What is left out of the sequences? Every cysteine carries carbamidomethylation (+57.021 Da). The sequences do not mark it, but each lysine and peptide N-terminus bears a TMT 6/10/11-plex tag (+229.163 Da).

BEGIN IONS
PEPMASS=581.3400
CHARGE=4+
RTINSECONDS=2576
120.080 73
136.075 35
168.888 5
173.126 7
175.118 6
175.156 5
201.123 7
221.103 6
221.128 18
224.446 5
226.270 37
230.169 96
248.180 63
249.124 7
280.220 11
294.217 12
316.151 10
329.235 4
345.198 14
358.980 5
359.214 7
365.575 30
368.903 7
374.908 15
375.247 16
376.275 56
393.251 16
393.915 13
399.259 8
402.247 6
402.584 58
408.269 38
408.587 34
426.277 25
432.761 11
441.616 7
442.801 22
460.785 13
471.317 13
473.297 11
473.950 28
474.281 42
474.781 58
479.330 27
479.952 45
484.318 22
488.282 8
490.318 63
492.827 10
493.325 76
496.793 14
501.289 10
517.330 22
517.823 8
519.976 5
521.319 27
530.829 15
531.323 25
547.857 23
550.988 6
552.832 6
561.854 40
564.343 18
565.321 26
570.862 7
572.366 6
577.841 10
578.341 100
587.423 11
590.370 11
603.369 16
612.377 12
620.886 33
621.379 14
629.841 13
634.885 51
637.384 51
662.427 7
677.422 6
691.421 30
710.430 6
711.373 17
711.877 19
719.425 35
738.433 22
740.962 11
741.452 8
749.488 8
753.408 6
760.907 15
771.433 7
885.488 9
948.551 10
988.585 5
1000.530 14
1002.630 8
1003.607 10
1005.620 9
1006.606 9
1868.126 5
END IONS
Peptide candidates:
1. KPISTHTVDFTFNK: 0.99
Modifications: only the fixed ones
Calculated monoisotopic mass: 2321.3352 Da
Mass error: -1.9 ppm
Bond coverage: 11 of 13
Species: Homo sapiens
Order taken from the database: P2-S4
Peak annotations: 120.080 F immonium, 230.169 whole tag, 294.217 b1(2+), 316.151 internal-TVD, 374.908 b6(3+), 376.275 y1, 408.587 b7(3+), 442.801 b4(2+), 479.952 b9(3+), 484.318 b5-H2O(2+), 490.318 y2, 493.325 b5(2+), 561.854 b6(2+), 587.423 b1, 603.369 b7-H2O(2+), 612.377 b7(2+), 637.384 y3, 719.425 b9(2+), 738.433 y4, 1000.530 y6

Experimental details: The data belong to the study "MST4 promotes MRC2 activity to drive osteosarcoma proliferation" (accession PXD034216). Sampled organism(s): Homo sapiens. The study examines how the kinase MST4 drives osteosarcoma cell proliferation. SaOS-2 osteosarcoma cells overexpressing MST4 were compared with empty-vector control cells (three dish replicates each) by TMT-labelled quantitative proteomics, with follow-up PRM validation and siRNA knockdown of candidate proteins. The sample: strain: SaOS-2; material: osteosarcoma cells; tmt mix: MST4 overexpression and empty vector control, three replicates each. Proteolysis: trypsin. Measured on Orbitrap Fusion (HCD).